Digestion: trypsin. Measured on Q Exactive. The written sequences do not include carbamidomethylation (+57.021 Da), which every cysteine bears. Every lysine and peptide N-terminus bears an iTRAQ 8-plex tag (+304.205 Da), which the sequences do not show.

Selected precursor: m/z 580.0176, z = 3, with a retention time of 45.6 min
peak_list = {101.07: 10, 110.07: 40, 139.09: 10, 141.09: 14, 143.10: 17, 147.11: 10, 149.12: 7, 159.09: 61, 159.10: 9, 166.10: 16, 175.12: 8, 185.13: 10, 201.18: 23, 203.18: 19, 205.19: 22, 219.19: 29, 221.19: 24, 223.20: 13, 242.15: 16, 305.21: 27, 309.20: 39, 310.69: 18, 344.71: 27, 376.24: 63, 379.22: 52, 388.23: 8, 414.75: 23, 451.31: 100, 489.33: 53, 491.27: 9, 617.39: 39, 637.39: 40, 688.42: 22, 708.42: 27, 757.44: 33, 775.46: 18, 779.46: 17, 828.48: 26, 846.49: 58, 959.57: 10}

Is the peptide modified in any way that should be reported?
None.

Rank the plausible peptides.
ALQASALAAWK (confidence 99%)

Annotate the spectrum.
451.31 (y1), 637.39 (y2), 708.42 (y3), 779.46 (y4), 376.24 (b1), 489.33 (b2), 617.39 (b3), 688.42 (b4), 775.46 (b5), 846.49 (b6), 959.57 (b7), 310.69 (y2-NH3++), 757.44 (b5-H2O), 828.48 (b6-H2O), 185.13 (int AL), 242.15 (int LQ), 101.07 (imm. Q), 159.09 (imm. W), 305.21 (tag ion)

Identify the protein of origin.
Fructose-bisphosphate aldolase (A0A161BXA8), residues 305 to 315.

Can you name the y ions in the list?
y1, y2, y3 and y4.

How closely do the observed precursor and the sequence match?
The calculated m/z is 580.0206, so the error is -5.1 ppm.